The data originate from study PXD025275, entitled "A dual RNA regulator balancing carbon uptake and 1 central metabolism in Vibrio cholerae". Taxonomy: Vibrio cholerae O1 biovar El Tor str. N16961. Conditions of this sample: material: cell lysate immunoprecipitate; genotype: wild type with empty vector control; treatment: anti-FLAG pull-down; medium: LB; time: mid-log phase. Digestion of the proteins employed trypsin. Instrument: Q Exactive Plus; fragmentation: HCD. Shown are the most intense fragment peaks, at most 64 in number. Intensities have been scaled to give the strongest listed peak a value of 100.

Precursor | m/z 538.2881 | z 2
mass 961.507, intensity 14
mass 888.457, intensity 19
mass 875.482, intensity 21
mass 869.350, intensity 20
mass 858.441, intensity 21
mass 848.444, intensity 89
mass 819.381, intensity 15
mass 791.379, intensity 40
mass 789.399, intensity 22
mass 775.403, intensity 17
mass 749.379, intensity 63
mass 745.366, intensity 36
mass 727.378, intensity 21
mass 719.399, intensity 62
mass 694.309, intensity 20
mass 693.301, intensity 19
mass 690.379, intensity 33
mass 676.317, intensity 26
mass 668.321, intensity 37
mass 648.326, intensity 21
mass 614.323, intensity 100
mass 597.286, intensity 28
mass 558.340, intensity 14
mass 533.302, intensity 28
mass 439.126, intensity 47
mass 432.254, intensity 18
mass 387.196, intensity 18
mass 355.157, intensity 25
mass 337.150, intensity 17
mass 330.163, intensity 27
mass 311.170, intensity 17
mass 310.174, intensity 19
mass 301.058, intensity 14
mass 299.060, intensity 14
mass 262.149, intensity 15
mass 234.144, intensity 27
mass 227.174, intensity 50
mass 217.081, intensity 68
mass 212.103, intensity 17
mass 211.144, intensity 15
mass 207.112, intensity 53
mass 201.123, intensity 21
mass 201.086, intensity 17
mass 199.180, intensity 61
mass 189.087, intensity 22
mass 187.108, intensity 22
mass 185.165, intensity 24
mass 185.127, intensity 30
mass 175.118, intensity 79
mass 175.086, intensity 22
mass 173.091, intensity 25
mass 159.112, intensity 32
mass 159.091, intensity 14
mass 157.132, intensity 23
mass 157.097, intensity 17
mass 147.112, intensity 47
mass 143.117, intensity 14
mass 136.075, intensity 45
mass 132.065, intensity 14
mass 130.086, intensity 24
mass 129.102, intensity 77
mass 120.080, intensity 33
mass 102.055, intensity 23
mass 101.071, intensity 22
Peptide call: EAGVSVATVSR
P(correct): 0.99
Modified residues: none
Precursor error: -4.9 ppm
Explained intensity: 14%
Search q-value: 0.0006
From protein: Transcriptional regulator, LacI family (VC_2337, Q9KPM9)
Position in protein: 10-20
Observed mass: 1074.562 Da
Order taken from the database: E1-A2, G3-V4, S5-V6, A7-V9
Fragment assignments:
| m/z | ion |
|---|---|
| 102.06 | a1 |
| 173.09 | a2 |
| 175.12 | y1 |
| 201.09 | b2 |
| 262.15 | y2 |
| 533.30 | y5 |
| 719.40 | y7 |
| 875.48 | y9 |